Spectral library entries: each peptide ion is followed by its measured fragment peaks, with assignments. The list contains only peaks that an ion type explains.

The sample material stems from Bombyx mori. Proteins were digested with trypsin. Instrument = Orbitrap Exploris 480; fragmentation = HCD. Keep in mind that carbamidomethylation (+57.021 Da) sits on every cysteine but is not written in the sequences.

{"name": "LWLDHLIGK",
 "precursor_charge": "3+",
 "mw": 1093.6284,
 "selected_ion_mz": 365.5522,
 "masses": [129.1030, 130.0871, 147.1136, 159.0927, 186.1249, 187.1087, 204.1355, 223.1559, 251.1523, 253.0945, 272.1775, 284.1853, 300.1726, 317.2208, 341.6984, 389.2372, 398.2417, 430.3060, 479.2641, 482.7691, 552.2579, 567.3671, 637.3500, 665.3502, 682.3929, 795.4758],
 "heights": [51, 33, 32, 100, 16, 8, 52, 6, 12, 23, 45, 17, 10, 21, 8, 6, 12, 17, 32, 11, 4, 16, 5, 7, 28, 14],
 "label": ["y1-H2O", "y1-NH3", "y1", "Imm-W", "y2-H2O", "y2-NH3", "y2", "int(HL-CO)", "int(HL)", "int(DH)", "a2", "y5++", "b2", "y3", "y6++", "y7-H2O++", "y7++", "y4", "int(LDHL)", "y8-NH3++", "int(WLDH)", "y5", "a5", "b5", "y6", "y7"]}
Estimated probability: 98%